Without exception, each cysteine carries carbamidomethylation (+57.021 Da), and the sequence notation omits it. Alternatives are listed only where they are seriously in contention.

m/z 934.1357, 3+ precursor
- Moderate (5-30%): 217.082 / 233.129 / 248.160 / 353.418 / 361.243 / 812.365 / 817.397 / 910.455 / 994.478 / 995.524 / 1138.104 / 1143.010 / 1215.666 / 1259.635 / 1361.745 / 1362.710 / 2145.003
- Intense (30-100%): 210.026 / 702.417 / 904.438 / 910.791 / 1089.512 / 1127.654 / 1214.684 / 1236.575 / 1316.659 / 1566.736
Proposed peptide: APNGDAWVEAN[Deamidated]GQKFSPSQIGANVLTK (75%) / something else (25%)
Ions assigned:
- 248.160: y2
- 361.243: y3
- 702.417: y7
- 910.455: y26 3+
- 910.791: y26 3+ M+1
- 995.524: y19 2+
- 1127.654: y11
- 1138.104: y21 2+
- 1214.684: y12
- 1259.635: y24 2+
- 1316.659: y25 2+
- 1361.745: y13

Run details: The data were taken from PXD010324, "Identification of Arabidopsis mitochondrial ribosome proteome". organism=Arabidopsis thaliana. Sample conditions: material: purified mitochondria from flowers; dose: 100 mM KCl. Protease: trypsin. Recorded on Q Exactive.